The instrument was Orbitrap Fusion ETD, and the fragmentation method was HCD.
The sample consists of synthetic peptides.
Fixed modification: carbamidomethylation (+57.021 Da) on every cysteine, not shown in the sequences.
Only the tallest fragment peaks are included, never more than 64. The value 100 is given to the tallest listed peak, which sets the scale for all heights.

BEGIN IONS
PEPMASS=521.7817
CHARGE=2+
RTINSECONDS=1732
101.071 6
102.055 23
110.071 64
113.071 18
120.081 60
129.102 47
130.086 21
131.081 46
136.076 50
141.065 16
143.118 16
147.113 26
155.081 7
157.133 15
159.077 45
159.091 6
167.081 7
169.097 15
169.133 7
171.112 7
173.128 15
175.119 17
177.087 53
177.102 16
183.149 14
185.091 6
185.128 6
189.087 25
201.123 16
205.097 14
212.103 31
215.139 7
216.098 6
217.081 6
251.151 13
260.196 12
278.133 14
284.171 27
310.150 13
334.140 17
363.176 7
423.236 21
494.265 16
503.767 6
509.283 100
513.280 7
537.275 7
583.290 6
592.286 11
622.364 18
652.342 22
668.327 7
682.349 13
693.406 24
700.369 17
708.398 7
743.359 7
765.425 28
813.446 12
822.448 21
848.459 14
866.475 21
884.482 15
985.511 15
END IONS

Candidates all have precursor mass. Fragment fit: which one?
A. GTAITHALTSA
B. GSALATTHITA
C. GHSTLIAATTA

Candidate A, GTAITHALTSA. Ion types: b and y; matched: 9 for A, 2 for B and 3 for C.

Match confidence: 0.99
Fragment annotation:
imm H: 110.071
a2: 131.081
b2-H2O: 141.065
b2: 159.077
y2: 177.087
b3-H2O: 212.103
y3: 278.133
THA internal: 310.150
AITH internal: 423.236
b7: 652.342
y7-H2O: 682.349
y7: 700.369
b8: 765.425
y8: 813.446
b9-H2O: 848.459
b9: 866.475
y9: 884.482